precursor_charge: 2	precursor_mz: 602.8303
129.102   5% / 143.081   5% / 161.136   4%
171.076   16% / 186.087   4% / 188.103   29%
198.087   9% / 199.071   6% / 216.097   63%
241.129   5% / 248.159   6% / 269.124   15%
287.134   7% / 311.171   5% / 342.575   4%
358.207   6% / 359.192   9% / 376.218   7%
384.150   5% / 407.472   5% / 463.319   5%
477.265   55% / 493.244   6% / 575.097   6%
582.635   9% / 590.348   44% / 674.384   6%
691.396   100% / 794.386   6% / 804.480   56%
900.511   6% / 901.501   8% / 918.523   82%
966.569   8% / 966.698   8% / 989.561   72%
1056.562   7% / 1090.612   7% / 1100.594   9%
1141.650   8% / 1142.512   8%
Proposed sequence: NTANLTLTQTK
Probability correct: 99%
Also possible: none in contention
Calculated monoisotopic mass: 1203.6459 Da
Bonds covered: 9 of 10
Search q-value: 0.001
From protein: Uncharacterized protein (SS50377_12173, V6M3C0)
Protein positions: 209-219
Neutral mass: 1203.646 Da
Order not fixed by the main ion series: T10-K11
Fragment ions: 129.102 y1-H2O | 186.087 internal AN | 188.103 a2 | 198.087 b2-H2O | 199.071 b2-NH3 | 216.097 b2 | 248.159 y2 | 269.124 b3-H2O | 287.134 b3 | 358.207 y3-H2O | 359.192 y3-NH3 | 376.218 y3 | 384.150 b4-NH3 | 477.265 y4 | 590.348 y5 | 691.396 y6 | 804.480 y7 | 900.511 y8-H2O | 901.501 y8-NH3 | 918.523 y8 | 989.561 y9 | 1090.612 y10

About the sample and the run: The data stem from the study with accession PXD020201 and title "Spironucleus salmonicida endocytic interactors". Source organism: Spironucleus salmonicida. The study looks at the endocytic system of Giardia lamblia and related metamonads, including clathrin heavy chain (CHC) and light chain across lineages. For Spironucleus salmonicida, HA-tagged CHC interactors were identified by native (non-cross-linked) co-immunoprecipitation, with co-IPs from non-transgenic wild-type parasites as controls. Sample details: extract: native anti-HA co-immunoprecipitation eluate. The protease here was trypsin. Acquired on Orbitrap Fusion Lumos.